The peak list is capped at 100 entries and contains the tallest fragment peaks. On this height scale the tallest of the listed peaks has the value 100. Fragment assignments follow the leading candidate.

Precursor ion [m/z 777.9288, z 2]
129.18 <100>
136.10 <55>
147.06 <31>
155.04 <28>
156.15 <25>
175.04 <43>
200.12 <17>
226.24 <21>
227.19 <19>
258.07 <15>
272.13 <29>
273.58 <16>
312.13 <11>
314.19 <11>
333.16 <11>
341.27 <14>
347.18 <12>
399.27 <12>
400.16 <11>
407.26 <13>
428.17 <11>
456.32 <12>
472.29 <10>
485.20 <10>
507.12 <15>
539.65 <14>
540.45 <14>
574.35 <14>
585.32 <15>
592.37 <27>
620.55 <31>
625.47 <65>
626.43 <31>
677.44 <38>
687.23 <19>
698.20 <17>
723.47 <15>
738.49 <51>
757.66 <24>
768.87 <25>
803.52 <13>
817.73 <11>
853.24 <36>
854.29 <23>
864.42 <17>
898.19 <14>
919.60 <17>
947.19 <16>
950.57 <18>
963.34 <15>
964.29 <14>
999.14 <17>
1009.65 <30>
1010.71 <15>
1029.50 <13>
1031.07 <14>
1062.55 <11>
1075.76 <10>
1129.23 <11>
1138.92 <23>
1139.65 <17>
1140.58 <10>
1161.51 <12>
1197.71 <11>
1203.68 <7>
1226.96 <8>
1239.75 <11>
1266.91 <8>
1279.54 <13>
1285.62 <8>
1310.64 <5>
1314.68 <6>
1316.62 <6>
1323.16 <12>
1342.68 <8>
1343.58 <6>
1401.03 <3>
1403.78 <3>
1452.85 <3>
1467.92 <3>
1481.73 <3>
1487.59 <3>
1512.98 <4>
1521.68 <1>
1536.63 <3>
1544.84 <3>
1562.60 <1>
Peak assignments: y2+ +PR (272.13); y5+ +PKK (625.47); y6+ +I (738.49); y7+ +D (853.24); y9+ +GV (1009.65); y11+ +TE (1239.75); y11++ (620.55); y13+ +DI (1467.92); b4-H2O+ (399.27); b6-H2O+ (585.32); y1+ or a2+ (175.04); p-H2O++ (768.87); y5+ 13C (626.43); y7+ 13C (854.29); y9+ 13C (1010.71)
Possible identities:
* SDITEGVDIPKKPR - 99%
Chemical formula: C67H115N19O23
Calculated monoisotopic mass: 1553.8413 Da
Precursor mass error: +1.1 ppm
Bond coverage: 7 of 13
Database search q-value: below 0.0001
Residues whose order the peaks leave open: D2-I3, T4-E5, G6-V7, P10-K12, P13-R14

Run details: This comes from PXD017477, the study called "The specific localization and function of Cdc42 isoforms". The sample was prepared from Homo sapiens. Digestion protease: trypsin. Fragmentation was carried out by HCD, with Orbitrap Fusion as the instrument. MS2 resolution: low (0.5 m/z tolerance).